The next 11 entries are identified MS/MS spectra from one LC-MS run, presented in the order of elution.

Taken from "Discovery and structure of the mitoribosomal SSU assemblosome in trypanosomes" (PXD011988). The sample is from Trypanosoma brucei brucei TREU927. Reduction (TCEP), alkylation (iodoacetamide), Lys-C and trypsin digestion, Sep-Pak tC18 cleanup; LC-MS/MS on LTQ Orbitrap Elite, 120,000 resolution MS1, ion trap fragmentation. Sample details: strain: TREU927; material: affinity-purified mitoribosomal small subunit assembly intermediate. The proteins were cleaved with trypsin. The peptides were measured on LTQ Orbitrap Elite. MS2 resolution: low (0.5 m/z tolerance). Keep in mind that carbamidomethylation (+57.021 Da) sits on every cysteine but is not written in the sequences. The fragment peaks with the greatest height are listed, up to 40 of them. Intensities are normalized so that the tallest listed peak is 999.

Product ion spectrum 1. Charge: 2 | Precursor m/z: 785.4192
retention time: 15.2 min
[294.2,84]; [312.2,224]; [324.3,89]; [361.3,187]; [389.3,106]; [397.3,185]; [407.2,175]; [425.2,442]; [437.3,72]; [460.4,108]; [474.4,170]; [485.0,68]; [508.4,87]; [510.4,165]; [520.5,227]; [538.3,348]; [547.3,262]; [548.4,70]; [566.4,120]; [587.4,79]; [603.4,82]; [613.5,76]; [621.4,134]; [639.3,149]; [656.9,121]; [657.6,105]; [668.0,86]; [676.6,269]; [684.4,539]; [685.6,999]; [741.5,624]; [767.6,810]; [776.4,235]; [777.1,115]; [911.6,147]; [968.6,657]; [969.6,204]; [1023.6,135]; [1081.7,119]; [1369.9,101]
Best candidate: TVGSGSIGQVHSATLR, probability 99%
Error: -2.1 ppm
Source protein: Protein kinase domain-containing protein (Tb10.6k15.1800, Q38AA0)
Peaks accounted for:
[294.2,84] ?; [312.2,224] ?; [324.3,89] ?; [361.3,187] ?; [389.3,106] y3; [397.3,185] ?; [407.2,175] ?; [425.2,442] ?; [437.3,72] ?; [460.4,108] y4; [474.4,170] ?; [485.0,68] y9^2; [508.4,87] ?; [510.4,165] ?; [520.5,227] ?; [538.3,348] ?; [547.3,262] y5; [548.4,70] y5 M+1; [566.4,120] ?; [587.4,79] ?; [603.4,82] ?; [613.5,76] y12^2; [621.4,134] ?; [639.3,149] ?; [656.9,121] y13^2; [657.6,105] ?; [668.0,86] ?; [676.6,269] y14-H2O^2; [684.4,539] y6; [685.6,999] y14^2; [741.5,624] ?; [767.6,810] ?; [776.4,235] precursor-H2O^2; [777.1,115] ?; [911.6,147] y8; [968.6,657] y9; [969.6,204] y9 M+1; [1023.6,135] b11; [1081.7,119] y10; [1369.9,101] y14

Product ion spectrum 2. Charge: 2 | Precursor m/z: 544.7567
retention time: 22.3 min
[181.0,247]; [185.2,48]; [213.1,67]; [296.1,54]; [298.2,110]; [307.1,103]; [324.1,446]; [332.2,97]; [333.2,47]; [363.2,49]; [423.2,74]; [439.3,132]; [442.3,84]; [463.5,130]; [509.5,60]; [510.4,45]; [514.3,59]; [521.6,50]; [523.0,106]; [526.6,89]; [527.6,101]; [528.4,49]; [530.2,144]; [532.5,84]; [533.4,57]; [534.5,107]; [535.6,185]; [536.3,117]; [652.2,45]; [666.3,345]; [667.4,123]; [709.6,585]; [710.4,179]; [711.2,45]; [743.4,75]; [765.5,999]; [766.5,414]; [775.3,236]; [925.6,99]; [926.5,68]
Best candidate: YCVNLYEK, probability 99%
Error: -1.8 ppm
Source protein: Uncharacterized protein (Tb10.26.0430, Q389J3)
Peaks accounted for:
[181.0,247] ?; [185.2,48] ?; [213.1,67] ?; [296.1,54] a2; [298.2,110] ?; [307.1,103] ?; [324.1,446] b2; [332.2,97] ?; [333.2,47] ?; [363.2,49] ?; [423.2,74] b3; [439.3,132] y3; [442.3,84] ?; [463.5,130] y7^2; [509.5,60] ?; [510.4,45] ?; [514.3,59] ?; [521.6,50] ?; [523.0,106] ?; [526.6,89] ?; [527.6,101] ?; [528.4,49] ?; [530.2,144] ?; [532.5,84] ?; [533.4,57] ?; [534.5,107] ?; [535.6,185] ?; [536.3,117] ?; [652.2,45] ?; [666.3,345] y5; [667.4,123] y5 M+1; [709.6,585] ?; [710.4,179] ?; [711.2,45] ?; [743.4,75] ?; [765.5,999] y6; [766.5,414] y6 M+1; [775.3,236] ?; [925.6,99] y7; [926.5,68] y7 M+1

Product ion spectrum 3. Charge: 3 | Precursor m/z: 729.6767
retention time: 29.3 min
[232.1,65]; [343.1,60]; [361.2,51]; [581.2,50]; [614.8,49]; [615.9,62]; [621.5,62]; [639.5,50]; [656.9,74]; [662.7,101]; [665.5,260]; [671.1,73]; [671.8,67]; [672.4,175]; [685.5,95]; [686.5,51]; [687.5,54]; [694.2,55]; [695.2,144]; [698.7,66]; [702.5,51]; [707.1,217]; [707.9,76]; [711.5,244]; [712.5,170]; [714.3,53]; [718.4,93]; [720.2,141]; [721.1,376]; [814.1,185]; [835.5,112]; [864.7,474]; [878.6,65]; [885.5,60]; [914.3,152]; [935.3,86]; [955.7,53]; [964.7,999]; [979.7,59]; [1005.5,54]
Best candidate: CVTVTGTNGEYGIYPGHAYK, probability 90%
Error: -0.9 ppm
Source protein: ATP synthase subunit delta, mitochondrial (Tb427.06.4990, P0DPG2)
Peaks accounted for:
[232.1,65] a2; [343.1,60] b3-H2O; [361.2,51] b3; [581.2,50] ?; [614.8,49] ?; [615.9,62] ?; [621.5,62] ?; [639.5,50] ?; [656.9,74] ?; [662.7,101] ?; [665.5,260] ?; [671.1,73] ?; [671.8,67] ?; [672.4,175] y6; [685.5,95] ?; [686.5,51] ?; [687.5,54] ?; [694.2,55] ?; [695.2,144] ?; [698.7,66] ?; [702.5,51] ?; [707.1,217] ?; [707.9,76] ?; [711.5,244] ?; [712.5,170] ?; [714.3,53] ?; [718.4,93] ?; [720.2,141] ?; [721.1,376] ?; [814.1,185] y15^2; [835.5,112] y7 or b16^2; [864.7,474] y16^2; [878.6,65] ?; [885.5,60] ?; [914.3,152] y17^2; [935.3,86] ?; [955.7,53] ?; [964.7,999] y18^2; [979.7,59] ?; [1005.5,54] y9

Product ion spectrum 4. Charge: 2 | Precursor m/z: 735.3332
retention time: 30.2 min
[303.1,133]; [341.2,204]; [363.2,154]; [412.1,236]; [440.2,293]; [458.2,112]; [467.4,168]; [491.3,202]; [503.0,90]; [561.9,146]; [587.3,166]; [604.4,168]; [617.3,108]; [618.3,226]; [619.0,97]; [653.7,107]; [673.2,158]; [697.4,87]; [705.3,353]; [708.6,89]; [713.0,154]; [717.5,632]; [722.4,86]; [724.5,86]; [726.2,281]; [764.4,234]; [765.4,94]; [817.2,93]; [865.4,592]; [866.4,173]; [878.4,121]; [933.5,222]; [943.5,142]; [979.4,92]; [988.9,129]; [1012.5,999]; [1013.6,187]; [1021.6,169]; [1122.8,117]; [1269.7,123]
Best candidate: ENDVFCTIQTDK, probability 99%
Error: +1.0 ppm
Source protein: Dihydrolipoamide acetyltransferase, putative (Tb10.70.5380, Q38C09)
Peaks accounted for:
[303.1,133] ?; [341.2,204] b3-H2O; [363.2,154] y3; [412.1,236] ?; [440.2,293] b4-H2O; [458.2,112] b4; [467.4,168] ?; [491.3,202] y4; [503.0,90] ?; [561.9,146] ?; [587.3,166] y5-NH3 or b5-H2O; [604.4,168] y5; [617.3,108] ?; [618.3,226] ?; [619.0,97] ?; [653.7,107] ?; [673.2,158] ?; [697.4,87] ?; [705.3,353] y6; [708.6,89] ?; [713.0,154] ?; [717.5,632] ?; [722.4,86] ?; [724.5,86] ?; [726.2,281] precursor-H2O^2; [764.4,234] ?; [765.4,94] ?; [817.2,93] ?; [865.4,592] y7; [866.4,173] ?; [878.4,121] ?; [933.5,222] ?; [943.5,142] ?; [979.4,92] b8; [988.9,129] ?; [1012.5,999] y8; [1013.6,187] y8 M+1; [1021.6,169] ?; [1122.8,117] ?; [1269.7,123] ?

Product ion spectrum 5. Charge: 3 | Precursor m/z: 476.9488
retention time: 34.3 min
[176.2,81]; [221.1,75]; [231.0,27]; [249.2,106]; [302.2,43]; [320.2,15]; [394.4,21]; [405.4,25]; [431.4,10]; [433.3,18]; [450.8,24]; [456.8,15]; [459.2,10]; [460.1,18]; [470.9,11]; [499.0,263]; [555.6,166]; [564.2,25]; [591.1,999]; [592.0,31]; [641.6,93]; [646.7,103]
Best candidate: FTAIGRPLLEGVR, probability 99%
Error: -0.2 ppm
Source protein: Large ribosomal subunit protein bL21m (Tb07.5F10.440, Q57UP4)
Peaks accounted for:
[176.2,81] ?; [221.1,75] a2; [231.0,27] ?; [249.2,106] b2; [302.2,43] b3-H2O; [320.2,15] ?; [394.4,21] y11^3; [405.4,25] a4; [431.4,10] ?; [433.3,18] ?; [450.8,24] ?; [456.8,15] ?; [459.2,10] ?; [460.1,18] ?; [470.9,11] ?; [499.0,263] y9^2; [555.6,166] y10^2; [564.2,25] ?; [591.1,999] y11^2; [592.0,31] ?; [641.6,93] y12^2; [646.7,103] b6

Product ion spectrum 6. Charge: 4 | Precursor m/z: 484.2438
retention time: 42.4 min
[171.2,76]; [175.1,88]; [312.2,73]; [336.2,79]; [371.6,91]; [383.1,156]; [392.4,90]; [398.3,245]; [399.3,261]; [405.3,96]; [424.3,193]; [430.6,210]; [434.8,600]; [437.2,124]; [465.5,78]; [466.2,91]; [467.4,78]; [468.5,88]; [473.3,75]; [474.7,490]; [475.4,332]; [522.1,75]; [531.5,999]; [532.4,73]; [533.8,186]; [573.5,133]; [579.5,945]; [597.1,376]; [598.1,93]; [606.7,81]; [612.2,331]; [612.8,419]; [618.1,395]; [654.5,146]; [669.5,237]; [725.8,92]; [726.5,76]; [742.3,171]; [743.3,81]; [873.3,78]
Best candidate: VVHMCDMLTHLITAHR, probability 99%
Error: -1.2 ppm
Source protein: REH2-associated factor 1 (H2F1, Q585P3)
Peaks accounted for:
[171.2,76] a2; [175.1,88] y1; [312.2,73] y2; [336.2,79] b3; [371.6,91] b6^2; [383.1,156] y3; [392.4,90] ?; [398.3,245] y10^3; [399.3,261] ?; [405.3,96] ?; [424.3,193] y7^2; [430.6,210] ?; [434.8,600] ?; [437.2,124] b7^2; [465.5,78] ?; [466.2,91] ?; [467.4,78] ?; [468.5,88] ?; [473.3,75] ?; [474.7,490] y8^2; [475.4,332] ?; [522.1,75] ?; [531.5,999] y9^2; [532.4,73] ?; [533.8,186] y13^3; [573.5,133] ?; [579.5,945] y14^3; [597.1,376] y10^2 or y5; [598.1,93] ?; [606.7,81] ?; [612.2,331] ?; [612.8,419] b10^2; [618.1,395] ?; [654.5,146] y11^2; [669.5,237] b11^2; [725.8,92] ?; [726.5,76] ?; [742.3,171] b6; [743.3,81] b6 M+1; [873.3,78] b7

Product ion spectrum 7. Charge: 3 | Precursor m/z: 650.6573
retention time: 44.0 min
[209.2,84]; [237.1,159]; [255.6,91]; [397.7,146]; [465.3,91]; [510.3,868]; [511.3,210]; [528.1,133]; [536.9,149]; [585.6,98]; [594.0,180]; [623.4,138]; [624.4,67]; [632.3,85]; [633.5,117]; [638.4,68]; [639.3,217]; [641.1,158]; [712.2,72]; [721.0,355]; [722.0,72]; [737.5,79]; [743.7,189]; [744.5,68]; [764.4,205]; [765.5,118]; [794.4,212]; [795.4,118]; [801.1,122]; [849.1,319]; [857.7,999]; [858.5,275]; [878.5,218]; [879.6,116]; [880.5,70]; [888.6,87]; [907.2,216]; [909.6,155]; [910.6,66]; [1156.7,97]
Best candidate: HVLDWLNYDGNLPTHR, probability 99%
Error: -2.2 ppm
Source protein: Uncharacterized protein (Tb10.6k15.3290, Q38AM5)
Peaks accounted for:
[209.2,84] a2; [237.1,159] b2; [255.6,91] y4^2; [397.7,146] y7^2; [465.3,91] b4; [510.3,868] y4; [511.3,210] y4 M+1; [528.1,133] ?; [536.9,149] y9^2; [585.6,98] ?; [594.0,180] y10^2; [623.4,138] y5; [624.4,67] y5 M+1; [632.3,85] ?; [633.5,117] ?; [638.4,68] ?; [639.3,217] ?; [641.1,158] ?; [712.2,72] ?; [721.0,355] b12^2; [722.0,72] ?; [737.5,79] y6; [743.7,189] y12^2; [744.5,68] ?; [764.4,205] b6; [765.5,118] b6 M+1; [794.4,212] y7; [795.4,118] y7 M+1; [801.1,122] y13^2; [849.1,319] ?; [857.7,999] y14^2; [858.5,275] ?; [878.5,218] b7; [879.6,116] b7 M+1; [880.5,70] ?; [888.6,87] b15^2; [907.2,216] y15^2; [909.6,155] y8; [910.6,66] y8 M+1; [1156.7,97] b9

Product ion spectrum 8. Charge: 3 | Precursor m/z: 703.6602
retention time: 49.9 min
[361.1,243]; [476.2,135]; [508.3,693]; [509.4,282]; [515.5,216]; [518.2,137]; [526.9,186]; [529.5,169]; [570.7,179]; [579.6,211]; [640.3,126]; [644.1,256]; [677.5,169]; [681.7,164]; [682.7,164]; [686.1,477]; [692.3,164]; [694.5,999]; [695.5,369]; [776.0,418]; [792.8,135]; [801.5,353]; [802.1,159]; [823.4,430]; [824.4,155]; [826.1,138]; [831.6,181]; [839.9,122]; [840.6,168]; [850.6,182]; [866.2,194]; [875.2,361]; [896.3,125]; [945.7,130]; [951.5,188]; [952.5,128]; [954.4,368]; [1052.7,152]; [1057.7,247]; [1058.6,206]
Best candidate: SDDLQYHVVTQEWFGER, probability 99%
Error: -0.6 ppm
Source protein: Pseudouridylate synthase RPUSD4, mitochondrial (Tb09.160.2000, Q38FJ3)
Peaks accounted for:
[361.1,243] y3; [476.2,135] ?; [508.3,693] y4; [509.4,282] y4 M+1; [515.5,216] ?; [518.2,137] ?; [526.9,186] y8^2; [529.5,169] b9^2; [570.7,179] ?; [579.6,211] ?; [640.3,126] ?; [644.1,256] b11^2; [677.5,169] ?; [681.7,164] ?; [682.7,164] ?; [686.1,477] ?; [692.3,164] ?; [694.5,999] y5 or y11^2; [695.5,369] ?; [776.0,418] y12^2; [792.8,135] ?; [801.5,353] b13^2; [802.1,159] ?; [823.4,430] y6; [824.4,155] y6 M+1; [826.1,138] ?; [831.6,181] ?; [839.9,122] y13^2; [840.6,168] ?; [850.6,182] ?; [866.2,194] b14-H2O^2; [875.2,361] b14^2; [896.3,125] ?; [945.7,130] ?; [951.5,188] y7; [952.5,128] y7 M+1; [954.4,368] y15^2; [1052.7,152] y8; [1057.7,247] b9; [1058.6,206] b9 M+1

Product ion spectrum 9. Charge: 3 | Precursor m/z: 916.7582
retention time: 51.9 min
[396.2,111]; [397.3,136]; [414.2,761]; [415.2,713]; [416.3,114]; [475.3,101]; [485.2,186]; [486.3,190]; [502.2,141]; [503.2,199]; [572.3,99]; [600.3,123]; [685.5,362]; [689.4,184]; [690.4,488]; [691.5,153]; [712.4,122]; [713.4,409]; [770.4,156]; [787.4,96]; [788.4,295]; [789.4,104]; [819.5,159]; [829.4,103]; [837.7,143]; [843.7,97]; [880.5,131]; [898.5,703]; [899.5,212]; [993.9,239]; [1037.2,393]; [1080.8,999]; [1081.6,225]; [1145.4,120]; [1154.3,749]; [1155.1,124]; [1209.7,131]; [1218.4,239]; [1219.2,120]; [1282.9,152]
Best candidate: LAEQFSSMNGWQSKEDPAFDAYVK, probability 90%
Error: -0.3 ppm
Source protein: Trichohyalin (Tb07.13M20.220, Q57YC0)
Peaks accounted for:
[396.2,111] ?; [397.3,136] ?; [414.2,761] a4; [415.2,713] ?; [416.3,114] ?; [475.3,101] ?; [485.2,186] ?; [486.3,190] ?; [502.2,141] ?; [503.2,199] ?; [572.3,99] b5-NH3; [600.3,123] ?; [685.5,362] y12^2; [689.4,184] ?; [690.4,488] b12^2; [691.5,153] ?; [712.4,122] ?; [713.4,409] ?; [770.4,156] ?; [787.4,96] ?; [788.4,295] ?; [789.4,104] ?; [819.5,159] ?; [829.4,103] ?; [837.7,143] ?; [843.7,97] ?; [880.5,131] ?; [898.5,703] ?; [899.5,212] ?; [993.9,239] y17^2; [1037.2,393] y18^2; [1080.8,999] y19^2; [1081.6,225] ?; [1145.4,120] ?; [1154.3,749] y20^2 or y10; [1155.1,124] ?; [1209.7,131] ?; [1218.4,239] y21^2; [1219.2,120] ?; [1282.9,152] y22^2 or y11

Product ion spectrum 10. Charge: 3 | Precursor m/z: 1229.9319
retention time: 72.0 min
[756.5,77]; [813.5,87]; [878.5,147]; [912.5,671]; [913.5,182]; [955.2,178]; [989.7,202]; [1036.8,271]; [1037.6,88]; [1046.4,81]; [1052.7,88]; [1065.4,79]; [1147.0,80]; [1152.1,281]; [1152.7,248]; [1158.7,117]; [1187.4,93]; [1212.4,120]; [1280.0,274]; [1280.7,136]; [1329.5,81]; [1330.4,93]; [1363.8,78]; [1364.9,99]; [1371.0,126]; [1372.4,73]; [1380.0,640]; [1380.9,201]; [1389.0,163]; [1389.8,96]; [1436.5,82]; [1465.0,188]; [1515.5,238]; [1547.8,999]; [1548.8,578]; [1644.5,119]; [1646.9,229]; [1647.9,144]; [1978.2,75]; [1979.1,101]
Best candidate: TLWEETGITVDASNVYPTGHLYQTVPQYYWR, probability 90%
Error: +1.5 ppm
Source protein: NUDIX hydrolase, conserved (Tb11.01.7290, Q381M2)
Peaks accounted for:
[756.5,77] y18-H2O^3; [813.5,87] ?; [878.5,147] ?; [912.5,671] y6; [913.5,182] y6 M+1; [955.2,178] y15^2; [989.7,202] b18^2; [1036.8,271] y16^2; [1037.6,88] ?; [1046.4,81] ?; [1052.7,88] ?; [1065.4,79] ?; [1147.0,80] ?; [1152.1,281] ?; [1152.7,248] ?; [1158.7,117] y29^3; [1187.4,93] ?; [1212.4,120] ?; [1280.0,274] ?; [1280.7,136] ?; [1329.5,81] y22^2; [1330.4,93] b24-H2O^2; [1363.8,78] ?; [1364.9,99] ?; [1371.0,126] ?; [1372.4,73] ?; [1380.0,640] y23^2; [1380.9,201] ?; [1389.0,163] b25^2; [1389.8,96] ?; [1436.5,82] y24^2; [1465.0,188] y25^2; [1515.5,238] y26^2; [1547.8,999] ?; [1548.8,578] ?; [1644.5,119] y28^2; [1646.9,229] ?; [1647.9,144] ?; [1978.2,75] b18; [1979.1,101] b18 M+1

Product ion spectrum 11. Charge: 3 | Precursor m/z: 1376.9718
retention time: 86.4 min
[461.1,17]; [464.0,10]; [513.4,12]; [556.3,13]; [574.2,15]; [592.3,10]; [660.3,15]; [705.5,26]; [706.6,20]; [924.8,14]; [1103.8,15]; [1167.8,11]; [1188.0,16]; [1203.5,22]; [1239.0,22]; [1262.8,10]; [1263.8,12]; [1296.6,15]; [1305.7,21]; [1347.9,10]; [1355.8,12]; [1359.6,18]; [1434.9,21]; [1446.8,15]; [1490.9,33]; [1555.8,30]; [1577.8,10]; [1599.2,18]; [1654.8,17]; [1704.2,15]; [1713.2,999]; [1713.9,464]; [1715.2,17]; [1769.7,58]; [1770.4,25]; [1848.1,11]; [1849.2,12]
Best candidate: ESDM(+15.99)LIPMSELLYDAAELEDSGEVGEVTSRPTAELCR, probability 90%
Error: +1.8 ppm
Source protein: Uncharacterized protein (Tb08.28A12.190, Q57WL3)
Peaks accounted for:
[461.1,17] ?; [464.0,10] ?; [513.4,12] ?; [556.3,13] ?; [574.2,15] ?; [592.3,10] ?; [660.3,15] ?; [705.5,26] b6; [706.6,20] ?; [924.8,14] ?; [1103.8,15] ?; [1167.8,11] ?; [1188.0,16] ?; [1203.5,22] y22^2; [1239.0,22] y23^2; [1262.8,10] ?; [1263.8,12] ?; [1296.6,15] ?; [1305.7,21] ?; [1347.9,10] ?; [1355.8,12] ?; [1359.6,18] ?; [1434.9,21] ?; [1446.8,15] ?; [1490.9,33] y27^2; [1555.8,30] ?; [1577.8,10] ?; [1599.2,18] ?; [1654.8,17] ?; [1704.2,15] ?; [1713.2,999] y31^2; [1713.9,464] ?; [1715.2,17] ?; [1769.7,58] y32^2; [1770.4,25] ?; [1848.1,11] ?; [1849.2,12] ?